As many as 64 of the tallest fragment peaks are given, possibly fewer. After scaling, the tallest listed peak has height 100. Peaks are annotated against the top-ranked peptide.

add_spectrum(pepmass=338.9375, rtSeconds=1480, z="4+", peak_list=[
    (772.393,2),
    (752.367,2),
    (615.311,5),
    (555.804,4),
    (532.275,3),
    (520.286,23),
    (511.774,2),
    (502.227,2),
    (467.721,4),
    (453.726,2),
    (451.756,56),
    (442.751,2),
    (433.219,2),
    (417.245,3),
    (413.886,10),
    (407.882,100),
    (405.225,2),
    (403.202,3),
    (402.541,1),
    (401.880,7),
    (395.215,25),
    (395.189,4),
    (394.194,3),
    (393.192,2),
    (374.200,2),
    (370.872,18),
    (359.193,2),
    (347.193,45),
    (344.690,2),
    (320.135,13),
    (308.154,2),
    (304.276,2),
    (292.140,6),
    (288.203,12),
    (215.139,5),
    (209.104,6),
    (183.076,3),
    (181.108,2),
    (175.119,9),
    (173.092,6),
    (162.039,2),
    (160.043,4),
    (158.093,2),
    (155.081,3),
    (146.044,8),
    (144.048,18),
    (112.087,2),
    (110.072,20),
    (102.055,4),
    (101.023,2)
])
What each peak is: y(1)+ 175.119, y(2)+ 288.203, y(3)+ 417.245, y(4)+ 532.275, y(5)++ 344.690, y(6)++ 395.215, y(7)++ 451.756, y(8)++ 520.286, y(8)+++ 347.193, y(9)++ 555.804, y(9)+++ 370.872, y(10)+++ 413.886, y(1)-NH3+ 158.093, y(6)-NH3+ 772.393, y(7)-H2O++ 442.751, y(8)-NH3++ 511.774, b(4)-H2O+ 433.219, a(2)+ 215.139, internal-AH-CO 181.108, internal-AH 209.104, internal-TRDE 502.227, E immonium 102.055, H immonium 110.072, R-NH3 immonium 112.087
Suggested sequence: LEAHLTRDELR
Confidence: confident
Modifications: none | Formula: C57H97N19O19 | Monoisotopic mass: 1351.7208 Da | Error: +0.1 ppm | Bonds covered: 10 of 10 | Protein match: Nuclear factor erythroid 2-related factor 2 (NFE2L2, Q16236) | Precursor neutral mass: 1351.721 Da

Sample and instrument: Sample source (organism): Homo sapiens. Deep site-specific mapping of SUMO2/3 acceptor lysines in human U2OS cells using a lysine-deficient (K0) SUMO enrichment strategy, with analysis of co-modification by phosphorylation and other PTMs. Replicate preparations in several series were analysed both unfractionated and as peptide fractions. The sample: strain: U2OS; material: cells; method: Q Exactive HF; fraction: F2. Protease used: trypsin. Fragmentation by HCD.